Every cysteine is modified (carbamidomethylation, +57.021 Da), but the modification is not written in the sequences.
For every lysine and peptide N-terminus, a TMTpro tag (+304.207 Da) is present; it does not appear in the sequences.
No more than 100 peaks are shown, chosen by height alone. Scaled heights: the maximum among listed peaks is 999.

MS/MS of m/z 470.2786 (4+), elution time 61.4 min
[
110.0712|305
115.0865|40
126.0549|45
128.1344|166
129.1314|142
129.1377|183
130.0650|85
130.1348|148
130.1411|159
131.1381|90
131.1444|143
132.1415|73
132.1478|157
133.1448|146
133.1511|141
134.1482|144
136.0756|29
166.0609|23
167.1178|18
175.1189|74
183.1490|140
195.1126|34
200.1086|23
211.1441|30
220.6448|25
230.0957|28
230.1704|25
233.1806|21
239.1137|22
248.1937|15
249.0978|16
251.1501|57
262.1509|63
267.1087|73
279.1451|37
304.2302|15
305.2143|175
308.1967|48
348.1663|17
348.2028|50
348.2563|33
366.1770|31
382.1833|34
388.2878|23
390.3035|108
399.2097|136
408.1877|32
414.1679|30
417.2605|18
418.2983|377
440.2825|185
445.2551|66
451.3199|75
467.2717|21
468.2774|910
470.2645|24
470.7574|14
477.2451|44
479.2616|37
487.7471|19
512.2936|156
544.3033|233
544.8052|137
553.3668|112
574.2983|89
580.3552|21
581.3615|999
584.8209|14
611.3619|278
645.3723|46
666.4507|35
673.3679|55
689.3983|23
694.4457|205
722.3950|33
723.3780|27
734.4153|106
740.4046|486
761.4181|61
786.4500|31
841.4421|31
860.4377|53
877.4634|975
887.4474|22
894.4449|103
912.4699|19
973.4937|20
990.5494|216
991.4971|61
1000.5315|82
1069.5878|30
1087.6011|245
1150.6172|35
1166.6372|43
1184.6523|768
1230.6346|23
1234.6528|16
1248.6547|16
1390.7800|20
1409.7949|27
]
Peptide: YLLPPIHEVIHSR 0.99
Mods: only the fixed ones
Formula: C82[13C]7H141N21[15N]2O21
Monoisotopic mass: 1877.0848 Da
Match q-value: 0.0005
Source protein: Hyaluronan and proteoglycan link protein 2 (Hapln2, Q9ESM2)
Residues: 37-49
Termini: one end was not made by the enzyme
Residues whose order the peaks leave open: none
Peaks accounted for:
581.3615 b2
877.4634 y7
468.2774 b1
1184.6523 y10
740.4046 y6
110.0712 imm H
611.3619 y5
1087.6011 y9
544.3033 y9^2
990.5494 y8
694.4457 b3
440.2825 a1
129.1377 tag reporter
305.2143 whole tag
128.1344 tag reporter
130.1411 tag reporter
132.1478 tag reporter
512.2936 y4
130.1348 tag reporter
133.1448 tag reporter
134.1482 tag reporter
131.1444 tag reporter
129.1314 tag reporter
133.1511 tag reporter
183.1490 int(LP-CO)
544.8052 y9^2 M+1
399.2097 y3
553.3668 a2
131.1381 tag reporter
574.2983 int(PPIHE)
175.1189 y1
132.1415 tag reporter
267.1087 int(HE)
445.2551 int(PPIH)
262.1509 y2
251.1501 int(IH)
673.3679 int(PPIHEV)
860.4377 y7-NH3
348.2028 int(PIH)
308.1967 int(LPP)
477.2451 int(PIHE)
1166.6372 y10-H2O
479.2616 int(IHEV)
666.4507 a3
195.1126 int(PP)
382.1833 y3-NH3
722.3950 y6-H2O
366.1770 int(HEV)
1069.5878 y9-H2O
211.1441 int(LP)
136.0756 imm Y
723.3780 y6-NH3
200.1086 y3^2
689.3983 int(PIHEVI)
239.1137 int(HE-CO)
167.1178 int(PP-CO)
348.1663 int(HEV-H2O)
249.0978 int(HE-H2O)

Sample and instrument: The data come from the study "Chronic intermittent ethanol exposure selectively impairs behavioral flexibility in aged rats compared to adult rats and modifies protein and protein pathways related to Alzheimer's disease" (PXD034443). In terms of species, the sample is from Rattus norvegicus. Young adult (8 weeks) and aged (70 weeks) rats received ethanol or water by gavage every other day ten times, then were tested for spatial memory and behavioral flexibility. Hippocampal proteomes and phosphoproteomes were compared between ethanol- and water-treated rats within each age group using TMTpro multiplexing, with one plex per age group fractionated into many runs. The sample: material: hippocampus; time: aged (70 weeks old at start); tmt mix: ethanol gavage and water gavage rats; fraction: 5. Enzymatic digestion was performed using trypsin. Instrument used: Q Exactive HF.